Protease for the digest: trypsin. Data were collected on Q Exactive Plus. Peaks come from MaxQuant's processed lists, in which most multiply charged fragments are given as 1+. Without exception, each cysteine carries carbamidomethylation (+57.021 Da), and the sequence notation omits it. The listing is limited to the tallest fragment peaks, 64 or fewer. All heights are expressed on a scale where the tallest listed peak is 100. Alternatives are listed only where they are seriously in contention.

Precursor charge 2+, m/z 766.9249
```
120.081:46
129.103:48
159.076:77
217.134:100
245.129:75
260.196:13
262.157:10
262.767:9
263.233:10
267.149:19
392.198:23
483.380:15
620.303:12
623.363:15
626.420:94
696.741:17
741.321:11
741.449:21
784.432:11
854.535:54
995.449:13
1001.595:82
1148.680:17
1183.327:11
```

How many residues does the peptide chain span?
14 residues long.

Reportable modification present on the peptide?
None to report.

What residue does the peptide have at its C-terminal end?
That is lysine (K).

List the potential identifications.
TGEPFFLDPAVVLK 99%

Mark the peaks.
PF-28 internal (217.134) | y6 (626.420) | y9 (1001.595) | b2 (159.076) | PF internal (245.129) | y8 (854.535) | y1-18 (129.103) | imm(F) (120.081) | PFF internal (392.198) | y7 (741.449) | y10 (1148.680) | y11(2+) (623.363) | y2 (260.196) | PFFLD internal (620.303)